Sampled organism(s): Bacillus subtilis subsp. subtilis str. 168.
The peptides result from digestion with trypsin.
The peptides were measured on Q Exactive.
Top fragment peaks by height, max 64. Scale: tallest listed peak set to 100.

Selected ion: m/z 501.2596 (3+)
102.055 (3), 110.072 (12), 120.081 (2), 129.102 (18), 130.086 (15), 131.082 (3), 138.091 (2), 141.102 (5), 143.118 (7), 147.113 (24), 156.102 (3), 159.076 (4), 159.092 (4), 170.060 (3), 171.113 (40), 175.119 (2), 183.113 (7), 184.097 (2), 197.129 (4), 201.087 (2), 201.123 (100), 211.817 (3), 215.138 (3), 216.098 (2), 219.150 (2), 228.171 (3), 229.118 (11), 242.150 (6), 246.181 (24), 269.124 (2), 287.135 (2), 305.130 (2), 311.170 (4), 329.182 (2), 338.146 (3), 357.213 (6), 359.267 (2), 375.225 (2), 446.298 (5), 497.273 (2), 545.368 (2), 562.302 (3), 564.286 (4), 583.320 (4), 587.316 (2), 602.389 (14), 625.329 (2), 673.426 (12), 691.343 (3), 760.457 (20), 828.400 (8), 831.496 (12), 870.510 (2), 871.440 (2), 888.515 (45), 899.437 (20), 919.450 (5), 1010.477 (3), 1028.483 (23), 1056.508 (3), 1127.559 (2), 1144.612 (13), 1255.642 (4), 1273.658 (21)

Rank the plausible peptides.
1. DLEYRIEHAEVK (prob. 99%)

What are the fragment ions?
* 102.055 = E immonium
* 110.072 = H immonium
* 129.102 = y1-H2O
* 130.086 = y1-NH3
* 147.113 = y1
* 201.087 = int. AE
* 201.123 = a2
* 228.171 = y2-H2O
* 229.118 = b2
* 246.181 = y2
* 338.146 = int. EHA
* 357.213 = y3-H2O
* 375.225 = y3
* 562.302 = int. LEYR
* 564.286 = b9++
* 583.320 = y5
* 919.450 = b7
* 1056.508 = b8
* 1127.559 = b9
* 1144.612 = y9
* 1255.642 = y10-H2O
* 1273.658 = y10

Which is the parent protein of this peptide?
Uncharacterized acyl--CoA ligase YtcI (ytcI, C0SPB0), residues 105 to 116.

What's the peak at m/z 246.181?
m/z 246.181, ion y2, the last 2 residues (VK), charge 1+.

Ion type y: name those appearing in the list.
y1, y2, y3, y5, y9 and y10.

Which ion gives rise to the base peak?
m/z 201.123 is identified as a2, representing the first 2 residues (DL), charge 1+, minus CO.